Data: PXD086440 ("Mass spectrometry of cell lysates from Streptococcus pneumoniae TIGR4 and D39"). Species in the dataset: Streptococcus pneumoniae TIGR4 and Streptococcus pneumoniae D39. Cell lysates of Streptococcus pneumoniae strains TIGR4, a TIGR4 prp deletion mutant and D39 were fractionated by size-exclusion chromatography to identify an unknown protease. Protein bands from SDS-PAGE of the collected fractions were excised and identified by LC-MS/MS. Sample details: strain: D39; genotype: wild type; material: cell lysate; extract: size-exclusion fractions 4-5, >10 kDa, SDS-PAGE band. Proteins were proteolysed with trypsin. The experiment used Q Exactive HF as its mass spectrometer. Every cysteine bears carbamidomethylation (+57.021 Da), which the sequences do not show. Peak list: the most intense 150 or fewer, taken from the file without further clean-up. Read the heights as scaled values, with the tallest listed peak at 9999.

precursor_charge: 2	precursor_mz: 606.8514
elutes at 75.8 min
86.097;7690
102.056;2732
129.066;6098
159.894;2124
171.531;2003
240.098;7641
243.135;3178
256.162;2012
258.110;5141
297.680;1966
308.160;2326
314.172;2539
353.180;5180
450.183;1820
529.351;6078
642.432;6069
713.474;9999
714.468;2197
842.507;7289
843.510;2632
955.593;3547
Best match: EQLEALAAVLR (99%)
Explained intensity: 77%; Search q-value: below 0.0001; Source protein: Aminotransferase (araT, A0A0H2ZP06)
Interpreted peaks:
| m/z | ion |
|---|---|
| 713.474 | y7 |
| 86.097 | Imm-L/I |
| 240.098 | b2-H2O |
| 842.507 | y8 |
| 529.351 | y5 |
| 642.432 | y6 |
| 353.180 | b3-H2O |
| 258.110 | b2 |
| 955.593 | y9 |
| 243.135 | int LE |
| 102.056 | a1 |
| 843.510 | y8 13C |
| 314.172 | int LEA |